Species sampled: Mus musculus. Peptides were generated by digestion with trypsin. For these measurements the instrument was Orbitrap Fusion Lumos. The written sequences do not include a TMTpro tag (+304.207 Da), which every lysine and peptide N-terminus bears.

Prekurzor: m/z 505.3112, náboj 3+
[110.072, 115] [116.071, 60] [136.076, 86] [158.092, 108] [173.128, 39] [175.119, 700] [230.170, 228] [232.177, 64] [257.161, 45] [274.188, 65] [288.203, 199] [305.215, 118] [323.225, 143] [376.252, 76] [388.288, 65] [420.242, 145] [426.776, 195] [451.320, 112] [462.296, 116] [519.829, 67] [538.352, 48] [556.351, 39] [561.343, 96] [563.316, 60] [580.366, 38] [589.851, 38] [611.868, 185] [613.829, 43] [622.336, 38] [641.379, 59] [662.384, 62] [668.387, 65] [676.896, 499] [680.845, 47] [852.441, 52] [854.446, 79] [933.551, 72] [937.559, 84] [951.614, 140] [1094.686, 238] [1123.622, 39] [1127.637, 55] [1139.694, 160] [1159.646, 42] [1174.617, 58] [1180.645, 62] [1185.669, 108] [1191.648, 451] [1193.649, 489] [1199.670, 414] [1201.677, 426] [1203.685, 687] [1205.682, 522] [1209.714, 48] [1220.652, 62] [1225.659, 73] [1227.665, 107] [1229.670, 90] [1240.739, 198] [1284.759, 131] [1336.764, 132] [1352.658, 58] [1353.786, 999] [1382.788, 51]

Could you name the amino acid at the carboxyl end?
R, that is, arginine.

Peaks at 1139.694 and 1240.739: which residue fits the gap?
Difference 101.045, in line with threonine (T) (residue mass 101.048).

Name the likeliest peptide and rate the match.
* DKVSTTVR, probability 0.99

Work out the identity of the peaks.
158.092 = y1-NH3; 175.119 = y1; 257.161 = y2-NH3; 274.188 = y2; 305.215 = whole tag; 420.242 = b1; 426.776 = b2++; 519.829 = b4++; 561.343 = b5-H2O++; 563.316 = y5; 611.868 = b6-H2O++; 662.384 = y6; 951.614 = b3; 1094.686 = y7; 1139.694 = b5; 1240.739 = b6

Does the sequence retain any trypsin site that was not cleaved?
1, located after K2.